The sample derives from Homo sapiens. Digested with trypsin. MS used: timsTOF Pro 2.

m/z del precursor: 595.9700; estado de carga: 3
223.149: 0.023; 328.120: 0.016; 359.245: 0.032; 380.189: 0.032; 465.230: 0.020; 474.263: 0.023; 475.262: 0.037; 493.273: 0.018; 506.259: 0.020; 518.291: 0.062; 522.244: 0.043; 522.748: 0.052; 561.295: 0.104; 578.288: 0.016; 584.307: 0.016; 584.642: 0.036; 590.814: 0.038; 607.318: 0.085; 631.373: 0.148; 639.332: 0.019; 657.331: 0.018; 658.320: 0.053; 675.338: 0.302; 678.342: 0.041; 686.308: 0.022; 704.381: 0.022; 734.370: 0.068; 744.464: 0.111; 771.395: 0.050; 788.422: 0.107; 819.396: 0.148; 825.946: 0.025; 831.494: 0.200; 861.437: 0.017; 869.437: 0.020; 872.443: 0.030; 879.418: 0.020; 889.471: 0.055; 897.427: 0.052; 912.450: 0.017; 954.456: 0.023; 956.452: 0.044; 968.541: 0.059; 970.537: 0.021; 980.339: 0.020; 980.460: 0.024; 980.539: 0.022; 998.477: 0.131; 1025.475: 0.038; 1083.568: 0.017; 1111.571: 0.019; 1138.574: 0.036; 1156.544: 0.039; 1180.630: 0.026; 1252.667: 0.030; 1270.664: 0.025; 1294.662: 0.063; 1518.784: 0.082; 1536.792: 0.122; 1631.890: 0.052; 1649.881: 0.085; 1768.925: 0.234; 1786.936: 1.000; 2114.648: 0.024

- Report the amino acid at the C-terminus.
  Residue: arginine (R).

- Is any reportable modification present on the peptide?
  None.

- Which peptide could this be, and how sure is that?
  1. FKLEESYTLNSDLAR (prob. 0.99)

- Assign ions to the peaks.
  359.245 = y3, 465.230 = int. SYTL, 474.263 = y4, 518.291 = b4, 561.295 = y5, 657.331 = y6-H2O, 658.320 = y6-NH3, 675.338 = y6, 734.370 = b6, 771.395 = y7-NH3, 788.422 = y7, 869.437 = a7, 872.443 = y8-NH3, 879.418 = b7-H2O, 889.471 = y8, 897.427 = b7, 980.460 = b8-H2O, 998.477 = b8, 1111.571 = b9
Probable co-eluting peptide: HLEINPDHSIIETLR/3 at m/z 596.33, with 380.189 = b3, 493.273 = b4, 607.318 = b5, 631.373 = y5, 819.396 = b7, 831.494 = y7, 956.452 = b8, 968.541 = y8, 1083.568 = y9, 1180.630 = y10, 1294.662 = y11, 1536.792 = y13, 1649.881 = y14